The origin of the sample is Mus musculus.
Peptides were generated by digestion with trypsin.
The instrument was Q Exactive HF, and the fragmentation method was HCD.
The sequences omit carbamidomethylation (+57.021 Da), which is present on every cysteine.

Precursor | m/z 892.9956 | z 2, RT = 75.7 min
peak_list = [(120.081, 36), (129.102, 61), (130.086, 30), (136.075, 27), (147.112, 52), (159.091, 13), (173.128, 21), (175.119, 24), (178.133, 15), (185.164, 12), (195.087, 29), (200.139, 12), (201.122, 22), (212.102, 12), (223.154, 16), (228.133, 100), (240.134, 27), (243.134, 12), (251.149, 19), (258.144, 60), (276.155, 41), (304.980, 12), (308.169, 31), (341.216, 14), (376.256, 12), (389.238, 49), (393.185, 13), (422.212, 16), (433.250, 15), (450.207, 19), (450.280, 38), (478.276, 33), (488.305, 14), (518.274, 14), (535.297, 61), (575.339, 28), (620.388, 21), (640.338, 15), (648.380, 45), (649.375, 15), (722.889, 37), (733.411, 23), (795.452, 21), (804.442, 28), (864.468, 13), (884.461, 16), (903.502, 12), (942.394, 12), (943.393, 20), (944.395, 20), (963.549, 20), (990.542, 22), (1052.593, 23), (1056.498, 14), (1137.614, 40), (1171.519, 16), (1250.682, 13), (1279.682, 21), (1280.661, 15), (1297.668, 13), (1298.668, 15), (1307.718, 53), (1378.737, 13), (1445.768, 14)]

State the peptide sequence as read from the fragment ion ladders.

The precursor's neutral mass is 1783.977 Da, given m/z 892.9956 and charge 2+.

y-ion series, C-terminus onward, starting at 19.018 (water plus a proton):
y1 147.112: +128.094 = K
y2 276.155: +129.043 = E
y3 389.238: +113.083 = L/I
y4 488.305: +99.067 = V
y5 575.339: +87.034 = S
y7 733.411: +158.072 = a gap (could be A + S, or G + T, in either order)
y8 804.442: +71.031 = A
y9 903.502: +99.060 = V
y10 990.542: +87.040 = S
y11 1137.614: +147.072 = F
y12 1250.682: +113.068 = L/I
y13 1307.718: +57.036 = G
Interval from the last y ion to the full peptide (MH+): 477.27 = residues not identified by this step

The b-ion series, read from the N-terminus, with a start of 1.007 (one proton):
b2 228.133: +227.126 = a gap (could be A + R, or L/I + N, or Q + V, in either order)
b3 341.216: +113.083 = L/I
b4 478.276: +137.060 = H
b5 535.297: +57.021 = G
b6 648.380: +113.083 = L/I
b7 795.452: +147.072 = F
b ion 1052.593: +257.141 = a gap (could be E + K, or R + T, in either order)

Reading, N- to C-terminus: [gap 227.126]LHGLFSVA[gap 158.072]SVLEK (unresolved stretches are given as masses). L = Leu or Ile.

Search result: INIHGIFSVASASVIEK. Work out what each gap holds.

The gap of 227.126 is IN, calculated 227.127.
The gap of 158.072 is SA, calculated 158.069.
Peptide mass: 1783.983 Da (calculated).

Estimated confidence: near certain
Fragment matches:
| m/z | ion |
|---|---|
| 147.112 | y(1) |
| 276.155 | y(2) |
| 389.238 | y(3) |
| 488.305 | y(4) |
| 575.339 | y(5) |
| 733.411 | y(7) |
| 804.442 | y(8) |
| 903.502 | y(9) |
| 990.542 | y(10) |
| 1137.614 | y(11) |
| 1250.682 | y(12) |
| 1307.718 | y(13) |
| 722.889 | y(14)^2 |
| 228.133 | b(2) |
| 341.216 | b(3) |
| 478.276 | b(4) |
| 535.297 | b(5) |
| 648.380 | b(6) |
| 795.452 | b(7) |
| 1052.593 | b(10) |
| 1297.668 | b(13) |
| 129.102 | y(1)-18 |
| 130.086 | y(1)-17 |
| 258.144 | y(2)-18 |
| 518.274 | b(5)-17 |
| 864.468 | b(8)-18 |
| 963.549 | b(9)-18 |
| 1279.682 | b(13)-18 |
| 1280.661 | b(13)-17 |
| 640.338 | b(13)-18^2 |
| 1378.737 | b(14)-18 |
| 200.139 | a(2) |
| 450.280 | a(4) |
| 620.388 | a(6) |
| 195.087 | internal HG |
| 223.154 | internal IH-28 |
| 243.134 | internal IE |
| 251.149 | internal IH |
| 308.169 | internal IHG |
| 422.212 | internal NIHG |
| 120.081 | Imm-F |
| 1298.668 | b(13) 13C |